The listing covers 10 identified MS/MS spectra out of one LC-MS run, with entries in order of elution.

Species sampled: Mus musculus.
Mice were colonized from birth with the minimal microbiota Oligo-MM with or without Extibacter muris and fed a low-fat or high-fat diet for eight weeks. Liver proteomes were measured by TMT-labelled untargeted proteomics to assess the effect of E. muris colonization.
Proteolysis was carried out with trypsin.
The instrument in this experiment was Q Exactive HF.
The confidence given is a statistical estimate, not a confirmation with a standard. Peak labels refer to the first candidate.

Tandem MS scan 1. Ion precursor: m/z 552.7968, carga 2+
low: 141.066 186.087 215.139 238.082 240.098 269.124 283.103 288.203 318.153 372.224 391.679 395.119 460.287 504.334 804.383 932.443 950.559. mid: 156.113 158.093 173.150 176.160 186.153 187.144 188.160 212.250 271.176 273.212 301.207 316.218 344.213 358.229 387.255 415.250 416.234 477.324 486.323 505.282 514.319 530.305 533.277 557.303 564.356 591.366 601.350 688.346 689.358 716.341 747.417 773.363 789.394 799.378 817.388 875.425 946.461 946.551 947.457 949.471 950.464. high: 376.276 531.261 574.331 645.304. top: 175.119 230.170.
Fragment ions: 175.119 y(1) +R, 288.203 y(2) +I, 460.287 y(4) +AT, 574.331 y(5) +N, 689.358 y(6) +D, 804.383 y(7) +D, 301.207 b(1) +[TMT6plex]-A, 416.234 b(2) +D, 531.261 b(3) +D, 645.304 b(4) +N, 716.341 b(5) +A, 817.388 b(6) +T, 158.093 y(1)-NH3, 271.176 y(2)-NH3, 372.224 y(3)-NH3, 557.303 y(5)-NH3, 799.378 b(6)-H2O, 273.212 a(1), 688.346 a(5), 789.394 a(6), 186.087 NA internal, 187.144 TI-CO internal, 215.139 TI internal, 230.170 cleaved tag
Proposed peptides:
1) [TMT6plex]-ADDNATIR - 0.99

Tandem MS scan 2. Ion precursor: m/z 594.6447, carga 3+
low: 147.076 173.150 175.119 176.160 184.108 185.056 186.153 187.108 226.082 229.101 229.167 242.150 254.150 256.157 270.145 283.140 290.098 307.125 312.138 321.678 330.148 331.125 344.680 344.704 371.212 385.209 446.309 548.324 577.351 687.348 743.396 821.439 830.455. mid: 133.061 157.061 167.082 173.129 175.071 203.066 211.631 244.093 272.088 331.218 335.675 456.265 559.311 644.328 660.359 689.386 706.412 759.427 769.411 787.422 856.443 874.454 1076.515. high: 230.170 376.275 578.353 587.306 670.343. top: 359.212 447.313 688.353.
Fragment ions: 376.275 y(1) +K[TMT6plex], 447.313 y(2) +A, 578.353 y(3) +M, 706.412 y(4) +Q, 821.439 y(5) +D, 359.212 b(1) +[TMT6plex]-E, 456.265 b(2) +P, 587.306 b(3) +M, 688.353 b(4) +T, 787.422 b(5) +V, 874.454 b(6) +S, 1076.515 b(8) +SD, 689.386 y(4)-NH3, 670.343 b(4)-H2O, 769.411 b(5)-H2O, 856.443 b(6)-H2O, 331.218 a(1), 559.311 a(3), 660.359 a(4), 759.427 a(5), 147.076 SS-CO internal, 157.061 SS-H2O internal, 175.071 SS internal, 185.056 SD-H2O internal, 187.108 VS internal, 203.066 SD internal, 229.101 PM internal, 244.093 DQ internal, 272.088 SSD-H2O internal, 290.098 SSD internal, 312.138 PMT-H2O internal, 330.148 PMT internal, 331.125 SDQ internal, 230.170 cleaved tag
Proposed peptides:
1) [TMT6plex]-EPMTVSSDQMAK[TMT6plex] - 0.99

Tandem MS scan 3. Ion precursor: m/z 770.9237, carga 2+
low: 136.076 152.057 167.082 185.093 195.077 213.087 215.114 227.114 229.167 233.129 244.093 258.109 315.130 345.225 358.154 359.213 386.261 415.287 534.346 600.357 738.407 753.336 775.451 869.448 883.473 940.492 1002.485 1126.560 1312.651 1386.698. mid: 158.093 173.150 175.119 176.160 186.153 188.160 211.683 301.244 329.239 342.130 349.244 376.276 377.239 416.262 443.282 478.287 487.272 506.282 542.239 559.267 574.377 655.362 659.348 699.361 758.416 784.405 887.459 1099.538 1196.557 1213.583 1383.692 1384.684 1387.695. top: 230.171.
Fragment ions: 376.276 y(1) +K[TMT6plex], 574.377 y(3) +PT, 775.451 y(5) +SN, 377.239 b(1) +[TMT6plex]-F, 506.282 b(2) +E, 349.244 a(1), 478.287 a(2), 136.076 imm. Y, 230.171 cleaved tag
Proposed peptides:
1) [TMT6plex]-FEPYSNPTK[TMT6plex] - 0.90
Probably mixed in: [TMT6plex]-VNPDEVGGEALGR/2 at m/z 771.41, with 175.119 y(1), 345.225 y(3), 416.262 y(4), 443.282 b(2), 655.362 b(4), 659.348 y(7), 758.416 y(8), 784.405 b(5), 883.473 b(6), 887.459 y(9), 940.492 b(7), 1002.485 y(10), 1099.538 y(11), 1126.560 b(9), 1213.583 y(12)

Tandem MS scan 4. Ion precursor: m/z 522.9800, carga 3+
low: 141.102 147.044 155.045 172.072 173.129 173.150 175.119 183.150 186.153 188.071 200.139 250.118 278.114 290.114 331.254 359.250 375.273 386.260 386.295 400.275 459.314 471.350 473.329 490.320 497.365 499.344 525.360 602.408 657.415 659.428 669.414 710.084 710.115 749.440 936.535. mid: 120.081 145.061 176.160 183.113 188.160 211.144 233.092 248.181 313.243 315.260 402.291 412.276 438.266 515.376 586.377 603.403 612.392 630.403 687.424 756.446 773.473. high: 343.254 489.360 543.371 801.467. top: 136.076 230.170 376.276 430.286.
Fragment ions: 376.276 y(1) +K[TMT6plex], 489.360 y(2) +L, 603.403 y(3) +N, 343.254 b(1) +[TMT6plex]-L, 430.286 b(2) +S, 543.371 b(3) +I, 630.403 b(4) +S, 687.424 b(5) +G, 801.467 b(6) +N, 359.250 y(1)-NH3, 471.350 y(2)-H2O, 586.377 y(3)-NH3, 749.440 y(4)-NH3, 412.276 b(2)-H2O, 525.360 b(3)-H2O, 612.392 b(4)-H2O, 669.414 b(5)-H2O, 315.260 a(1), 402.291 a(2), 515.376 a(3), 602.408 a(4), 659.428 a(5), 773.473 a(6), 145.061 SG internal, 172.072 GN internal, 250.118 NY-CO internal, 278.114 NY internal, 136.076 imm. Y, 230.170 cleaved tag
Proposed peptides:
1) [TMT6plex]-LSISGNYNLK[TMT6plex] - 0.99

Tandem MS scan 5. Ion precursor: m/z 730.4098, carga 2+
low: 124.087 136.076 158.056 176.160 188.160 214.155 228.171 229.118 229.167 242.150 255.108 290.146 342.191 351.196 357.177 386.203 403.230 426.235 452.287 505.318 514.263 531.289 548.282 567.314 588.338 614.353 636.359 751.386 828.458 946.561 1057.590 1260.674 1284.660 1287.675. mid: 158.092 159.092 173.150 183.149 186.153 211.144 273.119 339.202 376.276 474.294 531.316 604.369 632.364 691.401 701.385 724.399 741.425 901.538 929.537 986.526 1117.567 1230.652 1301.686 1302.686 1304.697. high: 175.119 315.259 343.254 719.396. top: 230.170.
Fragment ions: 175.119 y(1) +R, 290.146 y(2) +D, 403.230 y(3) +I, 531.289 y(4) +Q, 741.425 y(6) +PL, 828.458 y(7) +S, 986.526 y(9) +GT, 1117.567 y(10) +M, 343.254 b(1) +[TMT6plex]-I, 474.294 b(2) +M, 531.316 b(3) +G, 632.364 b(4) +T, 719.396 b(5) +S, 929.537 b(7) +PL, 1057.590 b(8) +Q, 158.092 y(1)-NH3, 273.119 y(2)-NH3, 386.203 y(3)-NH3, 514.263 y(4)-NH3, 724.399 y(6)-NH3, 614.353 b(4)-H2O, 701.385 b(5)-H2O, 315.259 a(1), 604.369 a(4), 691.401 a(5), 901.538 a(7), 183.149 PL-CO internal, 211.144 PL internal, 214.155 LQ-CO internal, 229.118 ID internal, 242.150 LQ internal, 339.202 PLQ internal, 357.177 QID internal, 426.235 SPLQ internal, 452.287 PLQI internal, 567.314 PLQID internal, 230.170 cleaved tag
Proposed peptides:
1) [TMT6plex]-IMGTSPLQIDR - 0.99

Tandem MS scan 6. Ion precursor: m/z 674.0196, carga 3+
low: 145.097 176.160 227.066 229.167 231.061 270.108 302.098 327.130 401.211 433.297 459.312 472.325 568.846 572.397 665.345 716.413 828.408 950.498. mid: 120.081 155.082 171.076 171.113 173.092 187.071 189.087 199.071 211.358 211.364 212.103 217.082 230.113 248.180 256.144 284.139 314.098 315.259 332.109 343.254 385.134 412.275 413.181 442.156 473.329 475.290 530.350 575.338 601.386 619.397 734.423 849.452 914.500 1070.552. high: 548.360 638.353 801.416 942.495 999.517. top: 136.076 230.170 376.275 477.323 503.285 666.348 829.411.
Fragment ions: 376.275 y(1) +K[TMT6plex], 477.323 y(2) +T, 548.360 y(3) +A, 619.397 y(4) +A, 734.423 y(5) +D, 849.452 y(6) +D, 950.498 y(7) +T, 343.254 b(1) +[TMT6plex]-L, 503.285 b(2) +C[Carbamidomethyl], 666.348 b(3) +Y, 829.411 b(4) +Y, 942.495 b(5) +I, 999.517 b(6) +G, 1070.552 b(7) +A, 459.312 y(2)-H2O, 530.350 y(3)-H2O, 601.386 y(4)-H2O, 716.413 y(5)-H2O, 315.259 a(1), 475.290 a(2), 638.353 a(3), 801.416 a(4), 914.500 a(5), 145.097 AT-CO internal, 155.082 AT-H2O internal, 171.113 IG internal, 173.092 AT internal, 187.071 DA internal, 189.087 TD-CO internal, 199.071 TD-H2O internal, 212.103 GAT-H2O internal, 217.082 TD internal, 230.113 GAT internal, 231.061 DD internal, 302.098 DDA internal, 314.098 TDD-H2O internal, 332.109 TDD internal, 136.076 imm. Y, 230.170 cleaved tag
Proposed peptides:
1) [TMT6plex]-LC[Carbamidomethyl]YYIGATDDAATK[TMT6plex] - 0.99

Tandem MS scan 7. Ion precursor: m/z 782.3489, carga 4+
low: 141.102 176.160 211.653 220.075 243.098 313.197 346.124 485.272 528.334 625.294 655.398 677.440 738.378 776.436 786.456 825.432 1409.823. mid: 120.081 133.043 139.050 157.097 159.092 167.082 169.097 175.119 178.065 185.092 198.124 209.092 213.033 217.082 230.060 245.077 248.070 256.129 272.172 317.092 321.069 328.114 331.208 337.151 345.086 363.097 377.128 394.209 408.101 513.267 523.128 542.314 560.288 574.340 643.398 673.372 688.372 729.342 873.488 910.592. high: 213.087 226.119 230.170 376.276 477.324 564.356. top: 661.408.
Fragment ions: 376.276 y(1) +K[TMT6plex], 477.324 y(2) +T, 564.356 y(3) +S, 661.408 y(4) +P, 331.208 y(4)++, 776.436 y(5) +D, 873.488 y(6) +P, 243.098 b(2) +[Acetyl]-AE, 643.398 y(4)-H2O, 256.129 PAS internal, 328.114 DPD internal, 345.086 C[Carbamidomethyl]SD-H2O internal, 346.124 TDE internal, 363.097 C[Carbamidomethyl]SD internal, 394.209 PQPA internal, 408.101 SC[Carbamidomethyl]C[Carbamidomethyl] internal, 513.267 PASSGL internal, 523.128 C[Carbamidomethyl]C[Carbamidomethyl]SD internal, 120.081 imm. F, 133.043 imm. C(cam), 230.170 cleaved tag
Proposed peptides:
1) [Acetyl]-AEPQPASSGLTDETAFSC[Carbamidomethyl]C[Carbamidomethyl]SDPDPSTK[TMT6plex] - 0.90

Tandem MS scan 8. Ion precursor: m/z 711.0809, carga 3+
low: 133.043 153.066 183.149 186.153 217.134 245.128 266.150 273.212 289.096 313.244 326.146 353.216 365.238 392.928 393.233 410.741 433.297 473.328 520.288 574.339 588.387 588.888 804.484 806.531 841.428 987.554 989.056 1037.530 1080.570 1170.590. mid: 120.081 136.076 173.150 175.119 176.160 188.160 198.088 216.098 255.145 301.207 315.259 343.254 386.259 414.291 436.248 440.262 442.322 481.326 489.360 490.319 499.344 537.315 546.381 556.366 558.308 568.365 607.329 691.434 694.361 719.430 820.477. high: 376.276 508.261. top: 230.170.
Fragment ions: 376.276 y(1) +K[TMT6plex], 481.326 y(4)++ +EVK[TMT6plex], 393.233 b(1) +[TMT6plex]-Y, 508.261 b(2) +D, 607.329 b(3) +V, 694.361 b(4) +S, 841.428 b(5) +F, 1170.590 b(8) +ITD, 365.238 a(1), 120.081 imm. F, 136.076 imm. Y, 230.170 cleaved tag
Proposed peptides:
1) [TMT6plex]-YDVSFITDEVK[TMT6plex]K[TMT6plex] - 0.99

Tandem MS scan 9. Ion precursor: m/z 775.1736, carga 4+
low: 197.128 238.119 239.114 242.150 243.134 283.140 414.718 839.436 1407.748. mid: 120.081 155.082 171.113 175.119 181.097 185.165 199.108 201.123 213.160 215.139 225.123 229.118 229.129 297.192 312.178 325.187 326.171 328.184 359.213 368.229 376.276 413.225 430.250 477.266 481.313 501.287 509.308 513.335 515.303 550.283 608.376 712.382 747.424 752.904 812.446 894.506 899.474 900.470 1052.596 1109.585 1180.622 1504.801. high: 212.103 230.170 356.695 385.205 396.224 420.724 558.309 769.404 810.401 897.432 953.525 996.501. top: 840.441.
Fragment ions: 175.119 y(1) +R, 312.178 y(2) +H, 413.225 y(3) +T, 550.283 y(4) +H, 810.401 y(6) +PY, 897.432 y(7) +S, 996.501 y(8) +V, 1109.585 y(9) +L, 1180.622 y(10) +A, 1407.748 y(13) +GGL, 1504.801 y(14) +P, 752.904 y(14)++, 359.213 b(1) +[TMT6plex]-E, 430.250 b(2) +A, 501.287 b(3) +A, 558.309 b(4) +G, 712.382 b(6) +PG, 769.404 b(7) +G, 840.441 b(8) +A, 953.525 b(9) +L, 1052.596 b(10) +V, 812.446 a(8), 155.082 GP internal, 171.113 GL internal, 181.097 TP-H2O internal, 185.165 LV-CO internal, 197.128 LT-H2O internal, 199.108 TP internal, 201.123 VE-CO internal, 212.103 GPG internal, 213.160 LV internal, 215.139 LT internal, 225.123 EL-H2O internal, 229.118 VE internal, 239.114 HT internal, 242.150 GAL internal, 243.134 EL internal, 283.140 AGPG internal, 325.187 PGGL internal, 396.224 PGGAL internal, 509.308 PGGLAL internal, 230.170 cleaved tag
Proposed peptides:
1) [TMT6plex]-EAAGPGGALVELTPTPGGLALVSPYHTHR - 0.99

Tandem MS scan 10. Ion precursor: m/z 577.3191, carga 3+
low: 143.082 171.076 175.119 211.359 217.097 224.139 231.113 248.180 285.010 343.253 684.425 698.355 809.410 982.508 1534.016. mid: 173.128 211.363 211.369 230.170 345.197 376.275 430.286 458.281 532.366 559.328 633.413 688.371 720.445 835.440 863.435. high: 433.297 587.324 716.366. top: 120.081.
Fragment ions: 376.275 y(1) +K[TMT6plex], 433.297 y(2) +G, 532.366 y(3) +V, 633.413 y(4) +T, 720.445 y(5) +S, 345.197 b(1) +[TMT6plex]-D, 458.281 b(2) +L, 587.324 b(3) +E, 716.366 b(4) +E, 863.435 b(5) +F, 698.355 b(4)-H2O, 430.286 a(2), 559.328 a(3), 688.371 a(4), 835.440 a(5), 120.081 imm. F, 230.170 cleaved tag
Proposed peptides:
1) [TMT6plex]-DLEEFFSTVGK[TMT6plex] - 0.99